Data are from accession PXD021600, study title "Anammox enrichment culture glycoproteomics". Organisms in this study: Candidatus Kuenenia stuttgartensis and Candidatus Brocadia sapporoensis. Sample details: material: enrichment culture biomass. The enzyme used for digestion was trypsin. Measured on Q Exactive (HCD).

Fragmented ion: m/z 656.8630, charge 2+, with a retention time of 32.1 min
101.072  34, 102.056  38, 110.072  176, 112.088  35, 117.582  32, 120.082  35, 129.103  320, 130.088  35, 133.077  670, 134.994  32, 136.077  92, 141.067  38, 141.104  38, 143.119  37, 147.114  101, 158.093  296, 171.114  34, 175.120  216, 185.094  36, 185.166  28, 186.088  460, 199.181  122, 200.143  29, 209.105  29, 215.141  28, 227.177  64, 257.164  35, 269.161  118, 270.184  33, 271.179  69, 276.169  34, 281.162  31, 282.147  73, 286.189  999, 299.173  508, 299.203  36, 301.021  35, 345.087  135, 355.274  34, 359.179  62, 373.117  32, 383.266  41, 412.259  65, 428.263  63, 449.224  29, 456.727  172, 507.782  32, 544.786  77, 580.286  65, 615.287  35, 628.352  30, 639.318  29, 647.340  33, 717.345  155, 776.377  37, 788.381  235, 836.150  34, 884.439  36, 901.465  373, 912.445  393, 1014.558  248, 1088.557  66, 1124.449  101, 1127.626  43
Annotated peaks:
- 175.120: y1+
- 580.286: y4+
- 717.345: y5+
- 359.179: y5++
- 788.381: y6+
- 901.465: y7+
- 1014.558: y8+
- 507.782: y8++
- 1127.626: y9+
- 186.088: b2+
- 299.173: b3+
- 412.259: b4+
- 884.439: y7-NH3+
- 281.162: b3-H2O+
- 282.147: b3-NH3+
- 158.093: a2+
- 271.179: a3+
- 199.181: internal II-CO
- 209.105: internal AH
- 227.177: internal II
- 101.072: imm Q
- 110.072: imm H
- 112.088: imm R-NH3
- 136.077: imm Y
Top candidate: NAIILAHNYQR
Chance of being right: 99%
Other candidates: none in contention
Molecular formula: C58H93N19O16
Calculated mass: 1311.7048 Da
Error: +5.1 ppm
Share of listed intensity explained: 46%
Bond coverage: 7 of 10
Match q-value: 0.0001
Species: Kuenenia stuttgartiensis
Neutral mass: 1311.711 Da